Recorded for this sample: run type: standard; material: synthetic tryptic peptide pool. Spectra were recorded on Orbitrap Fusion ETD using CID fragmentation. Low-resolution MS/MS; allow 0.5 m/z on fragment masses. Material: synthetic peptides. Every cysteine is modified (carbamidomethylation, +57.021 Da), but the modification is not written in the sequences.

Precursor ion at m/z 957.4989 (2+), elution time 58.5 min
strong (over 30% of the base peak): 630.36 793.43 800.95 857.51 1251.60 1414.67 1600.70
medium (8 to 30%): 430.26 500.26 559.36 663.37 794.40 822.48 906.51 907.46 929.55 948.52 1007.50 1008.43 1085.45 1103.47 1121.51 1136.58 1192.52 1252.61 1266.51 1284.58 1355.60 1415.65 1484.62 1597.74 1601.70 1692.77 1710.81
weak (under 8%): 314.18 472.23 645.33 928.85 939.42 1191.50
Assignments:
* 430.26 = y4
* 559.36 = y5
* 630.36 = y6
* 793.43 = y7
* 906.51 = y8
* 1007.50 = y9
* 1136.58 = y10
* 1251.60 = y11
* 1414.67 = y12
* 1600.70 = y13
* 800.95 = y13 2+
* 857.51 = y14 2+
* 314.18 = b3
* 500.26 = b4
* 663.37 = b5
* 1121.51 = b9
* 1284.58 = b10
* 1355.60 = b11
* 1484.62 = b12
* 1597.74 = b13
* 1710.81 = b14
* 645.33 = b5-H2O
* 1103.47 = b9-H2O
* 1266.51 = b10-H2O
* 1692.77 = b14-H2O
* 472.23 = a4
* 948.52 = parent-H2O 2+
* 794.40 = y7 M+1
* 1252.61 = y11 M+1
* 1415.65 = y12 M+1
* 1601.70 = y13 M+1
Putative IDs: {"SLLWYDETLYAELLGK": "near certain"}
Modified residues: none | Elemental formula: C91H136N18O27 | Theoretical neutral mass: 1912.9822 Da | Intensity explained: 89% | Bond coverage: 13 of 15 | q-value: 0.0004 | Order not fixed by the main ion series: S1-L2, G15-K16